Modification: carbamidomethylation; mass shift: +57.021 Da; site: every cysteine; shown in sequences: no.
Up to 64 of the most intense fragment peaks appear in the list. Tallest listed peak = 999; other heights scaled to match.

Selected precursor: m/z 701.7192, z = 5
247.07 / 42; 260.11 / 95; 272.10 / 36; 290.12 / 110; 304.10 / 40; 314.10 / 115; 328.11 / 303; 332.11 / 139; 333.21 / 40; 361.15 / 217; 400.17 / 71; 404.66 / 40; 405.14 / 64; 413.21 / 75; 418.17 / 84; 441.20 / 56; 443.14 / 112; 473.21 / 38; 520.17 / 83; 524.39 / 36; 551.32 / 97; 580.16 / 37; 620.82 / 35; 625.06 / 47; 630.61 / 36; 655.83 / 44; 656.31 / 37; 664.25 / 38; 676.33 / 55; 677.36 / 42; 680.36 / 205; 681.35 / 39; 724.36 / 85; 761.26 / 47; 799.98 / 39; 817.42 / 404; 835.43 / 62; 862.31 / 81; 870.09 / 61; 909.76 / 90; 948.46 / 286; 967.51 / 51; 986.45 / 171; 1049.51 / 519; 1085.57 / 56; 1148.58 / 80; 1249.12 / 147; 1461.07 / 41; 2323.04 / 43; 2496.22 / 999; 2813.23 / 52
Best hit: AGMTGMDDTEPDDIKMKLDEYVTMHEAFSVK (highly likely)
Modified residues: none | Error: -0.2 ppm | Cleavages seen: 13 of 30 | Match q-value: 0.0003 | From protein: Uncharacterized protein (NVIE_027300, A0A060HVE3) | Organism: Nitrososphaera viennensis | Stretches of unproven order: A1-M3, M6-D7, D8-E10, P11-E20, A27-F28, S29-K31
Annotated peaks:
247.07	int(MD)
260.11	b3
272.10	int(GMT-H2O)
290.12	int(GMT)
304.10	int(GMD)
314.10	int(DDT-H2O)
328.11	int(PDD)
332.11	int(DDT)
333.21	y3
361.15	b4
400.17	b5-H2O
405.14	int(TGMD)
418.17	b5
551.32	y5
656.31	y11^2
664.25	b7
680.36	y6
761.26	b8-H2O
817.42	y7
862.31	b9-H2O
948.46	y8
1049.51	y9
1148.58	y10
2496.22	y21

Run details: The sample was sourced from Nitrososphaera viennensis EN76. Experimental condition: strain: EN76; material: cells; treatment: copper limitation (TETA chelator); time: 13 days; extract: TRIzol protein extract. The peptides come from proteins digested with trypsin. Acquisition was done on Q Exactive Plus. The software merged each recognised isotope cluster into one peak at charge 1.